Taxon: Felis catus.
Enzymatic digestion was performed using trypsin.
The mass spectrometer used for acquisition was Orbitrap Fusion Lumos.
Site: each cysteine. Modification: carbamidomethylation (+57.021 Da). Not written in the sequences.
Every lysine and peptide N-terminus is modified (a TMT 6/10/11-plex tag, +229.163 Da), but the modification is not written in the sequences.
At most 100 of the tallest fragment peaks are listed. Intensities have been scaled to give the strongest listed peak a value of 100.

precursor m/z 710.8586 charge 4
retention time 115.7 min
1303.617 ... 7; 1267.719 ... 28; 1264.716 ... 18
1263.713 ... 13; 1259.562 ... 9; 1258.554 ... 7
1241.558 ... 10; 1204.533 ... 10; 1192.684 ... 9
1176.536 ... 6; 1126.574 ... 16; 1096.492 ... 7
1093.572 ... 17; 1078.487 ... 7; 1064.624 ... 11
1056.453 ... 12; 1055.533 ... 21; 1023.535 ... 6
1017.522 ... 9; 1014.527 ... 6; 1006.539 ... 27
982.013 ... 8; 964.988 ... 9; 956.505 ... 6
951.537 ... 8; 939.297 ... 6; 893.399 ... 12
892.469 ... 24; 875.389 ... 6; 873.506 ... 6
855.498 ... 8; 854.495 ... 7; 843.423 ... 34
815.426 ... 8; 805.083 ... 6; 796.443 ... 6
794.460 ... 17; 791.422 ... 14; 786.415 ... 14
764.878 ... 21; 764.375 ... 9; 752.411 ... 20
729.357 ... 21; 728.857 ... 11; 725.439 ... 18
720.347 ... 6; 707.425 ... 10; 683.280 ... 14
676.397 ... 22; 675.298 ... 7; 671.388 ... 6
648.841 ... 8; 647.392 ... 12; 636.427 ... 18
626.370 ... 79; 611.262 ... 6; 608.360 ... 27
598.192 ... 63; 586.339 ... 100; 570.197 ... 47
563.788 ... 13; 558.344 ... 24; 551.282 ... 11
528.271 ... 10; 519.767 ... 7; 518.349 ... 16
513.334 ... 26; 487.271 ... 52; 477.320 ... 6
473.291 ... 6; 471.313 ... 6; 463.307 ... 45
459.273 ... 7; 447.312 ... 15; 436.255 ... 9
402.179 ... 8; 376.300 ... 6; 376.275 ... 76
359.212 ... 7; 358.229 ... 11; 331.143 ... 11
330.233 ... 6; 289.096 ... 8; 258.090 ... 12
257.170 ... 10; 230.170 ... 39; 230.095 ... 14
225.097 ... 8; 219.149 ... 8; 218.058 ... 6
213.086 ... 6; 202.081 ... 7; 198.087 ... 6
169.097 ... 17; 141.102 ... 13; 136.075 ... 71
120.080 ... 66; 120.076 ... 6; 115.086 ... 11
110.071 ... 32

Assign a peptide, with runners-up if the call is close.
EQVPCLGSNVACGLAYTDYHK
Conf.: high, 99%

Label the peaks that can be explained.
* 110.071 = Imm-H
* 136.075 = Imm-Y
* 230.170 = cleaved tag
* 257.170 = y2^2
* 289.096 = int. ACG
* 331.143 = int. CLG
* 359.212 = b1
* 376.275 = y1
* 402.179 = int. ACGL
* 459.273 = a2
* 487.271 = b2
* 513.334 = y2
* 528.271 = y6^2
* 558.344 = a3
* 563.788 = y7^2
* 586.339 = b3
* 648.841 = y9^2
* 676.397 = y3
* 720.347 = y10-NH3^2
* 728.857 = y10^2
* 764.375 = y11^2
* 791.422 = y4
* 815.426 = a5
* 843.423 = b5
* 892.469 = y5
* 956.505 = b6
* 1055.533 = y6
* 1126.574 = y7